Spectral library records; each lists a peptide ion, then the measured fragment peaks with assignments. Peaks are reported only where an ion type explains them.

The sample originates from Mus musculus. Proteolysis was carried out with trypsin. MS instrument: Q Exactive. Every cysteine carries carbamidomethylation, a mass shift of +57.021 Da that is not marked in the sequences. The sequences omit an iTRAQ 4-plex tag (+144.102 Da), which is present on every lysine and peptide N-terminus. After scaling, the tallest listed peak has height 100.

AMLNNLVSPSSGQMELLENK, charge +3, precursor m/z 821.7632
104.053: 8 = M immonium
145.108: 38 = cleaved tag
188.151: 6 = a1+
216.145: 13 = b1+
273.119: 5 = int(SGQ)
291.215: 100 = y1+
347.188: 15 = b2+
388.235: 7 = y2-NH3+
405.258: 32 = y2+
432.276: 6 = a3+
457.204: 8 = int(PSSGQ)
460.270: 23 = b3+
516.291: 12 = y3-H2O+
517.274: 10 = y3-NH3+
534.301: 51 = y3+
574.314: 30 = b4+
647.385: 24 = y4+
660.363: 12 = a5+
671.332: 6 = b5-NH3+
688.358: 83 = b5+
760.470: 16 = y5+
773.450: 9 = a6+
801.441: 49 = b6+
889.514: 14 = y6+
900.514: 15 = b7+
969.531: 5 = b8-H2O+
987.546: 6 = b8+
1020.560: 9 = y7+
P(correct): 99%

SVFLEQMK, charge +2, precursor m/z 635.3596
101.071: 5 = Q immonium
120.081: 17 = F immonium
145.108: 47 = cleaved tag
204.145: 21 = a1+
215.139: 7 = int(LE-CO)
232.141: 84 = b1+
233.165: 10 = int(FL-CO)
240.097: 4 = int(EQ-H2O)
243.133: 10 = int(LE)
247.144: 5 = int(VF)
258.108: 8 = int(EQ)
261.159: 9 = int(FL)
291.215: 100 = y1+
303.215: 24 = a2+
313.199: 8 = b2-H2O+
331.210: 67 = b2+
371.192: 7 = int(LEQ)
390.204: 7 = int(FLE)
422.255: 80 = y2+
450.283: 44 = a3+
478.278: 88 = b3+
518.262: 4 = int(FLEQ)
532.304: 20 = y3-H2O+
533.287: 51 = y3-NH3+
550.315: 38 = y3+
563.367: 10 = a4+
591.363: 27 = b4+
626.354: 4 = parent-H2O++
661.346: 28 = y4-H2O+
662.336: 7 = y4-NH3+
679.357: 67 = y4+
692.410: 4 = a5+
702.393: 7 = b5-H2O+
720.405: 28 = b5+
775.412: 4 = y5-NH3+
792.441: 63 = y5+
848.465: 14 = b6+
921.496: 4 = y6-H2O+
922.483: 5 = y6-NH3+
939.509: 69 = y6+
979.508: 4 = b7+
1038.578: 26 = y7+
P(correct): 99%

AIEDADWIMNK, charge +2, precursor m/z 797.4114
102.055: 9 = E immonium
145.109: 66 = cleaved tag
159.092: 21 = W immonium
188.151: 34 = a1+
216.146: 54 = b1+
243.134: 6 = int(IE)
291.215: 100 = y1+
301.237: 10 = a2+
329.230: 24 = b2+
388.233: 17 = y2-NH3+
405.258: 61 = y2+
430.280: 5 = a3+
458.273: 26 = b3+
519.273: 6 = y3-NH3+
536.299: 66 = y3+
573.301: 43 = b4+
644.339: 18 = b5+
649.385: 21 = y4+
759.365: 67 = b6+
835.463: 24 = y5+
917.451: 9 = a7+
945.445: 12 = b7+
1021.526: 7 = y7+
1058.523: 5 = b8+
1136.555: 7 = y8+
P(correct): 99%

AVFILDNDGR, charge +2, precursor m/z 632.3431
112.087: 7 = R-NH3 immonium
120.081: 18 = F immonium
145.108: 52 = cleaved tag
175.119: 49 = y1+
188.150: 25 = a1+
215.114: 8 = y2-NH3+
216.146: 48 = b1+
232.140: 100 = y2+
287.220: 15 = a2+
315.215: 45 = b2+
434.288: 20 = a3+
444.183: 9 = y4-NH3+
461.210: 50 = y4+
462.283: 50 = b3+
489.272: 4 = int(FILD)
547.375: 6 = a4+
575.367: 21 = b4+
576.237: 13 = y5+
672.298: 4 = y6-NH3+
689.321: 37 = y6+
802.406: 32 = y7+
949.473: 54 = y8+
1048.542: 39 = y9+
P(correct): 99%